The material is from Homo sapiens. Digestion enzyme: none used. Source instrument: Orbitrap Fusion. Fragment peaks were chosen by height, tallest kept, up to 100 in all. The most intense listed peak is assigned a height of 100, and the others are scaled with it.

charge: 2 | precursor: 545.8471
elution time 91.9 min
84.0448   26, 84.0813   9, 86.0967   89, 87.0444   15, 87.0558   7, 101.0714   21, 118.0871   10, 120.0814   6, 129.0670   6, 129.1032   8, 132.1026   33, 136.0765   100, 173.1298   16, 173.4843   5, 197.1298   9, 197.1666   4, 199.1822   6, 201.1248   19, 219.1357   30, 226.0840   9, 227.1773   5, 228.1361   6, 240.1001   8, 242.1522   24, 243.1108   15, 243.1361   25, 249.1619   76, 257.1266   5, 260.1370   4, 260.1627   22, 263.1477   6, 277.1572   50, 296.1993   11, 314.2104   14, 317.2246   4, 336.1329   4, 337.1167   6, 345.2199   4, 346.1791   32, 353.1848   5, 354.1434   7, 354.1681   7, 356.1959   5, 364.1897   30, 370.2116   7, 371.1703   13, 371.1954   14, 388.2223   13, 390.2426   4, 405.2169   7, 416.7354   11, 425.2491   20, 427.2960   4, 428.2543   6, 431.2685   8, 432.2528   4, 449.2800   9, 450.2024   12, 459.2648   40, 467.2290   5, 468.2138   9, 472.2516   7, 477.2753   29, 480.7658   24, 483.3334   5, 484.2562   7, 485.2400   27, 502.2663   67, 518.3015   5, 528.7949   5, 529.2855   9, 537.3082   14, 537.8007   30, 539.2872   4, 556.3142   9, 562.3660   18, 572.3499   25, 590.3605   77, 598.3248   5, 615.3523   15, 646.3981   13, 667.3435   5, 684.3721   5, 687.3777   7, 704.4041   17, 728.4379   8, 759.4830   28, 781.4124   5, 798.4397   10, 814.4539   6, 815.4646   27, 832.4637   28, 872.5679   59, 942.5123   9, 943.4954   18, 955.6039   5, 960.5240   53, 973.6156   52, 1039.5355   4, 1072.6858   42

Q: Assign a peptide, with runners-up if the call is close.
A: KILQYLLTV - 98%

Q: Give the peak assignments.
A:
- immonium Q-NH3, 84.0448
- immonium K-NH3, 84.0813
- immonium L/I, 86.0967
- immonium Q, 101.0714
- y1+, 118.0871
- immonium Y, 136.0765
- y2-H2O+, 201.1248
- y2+, 219.1357
- y3-H2O+, 314.2104
- internal-YLL, 390.2426
- internal-LQY, 405.2169
- y4-H2O+, 427.2960
- b4+, 483.3334
- internal-ILQY, 518.3015
- y5-H2O+, 590.3605
- b5+, 646.3981
- b6+, 759.4830
- b7+, 872.5679
- b8-H2O+, 955.6039
- b8+, 973.6156
Likely interfering peptide: YLSLLNQQL (2+, m/z 546.31): y1+ 132.1026, y2+ 260.1627, b2+ 277.1572, b3+ 364.1897, y3+ 388.2223, b4+ 477.2753, y4+ 502.2663, y5+ 615.3523, b6+ 704.4041, y6+ 728.4379, y7+ 815.4646, b7+ 832.4637, b8+ 960.5240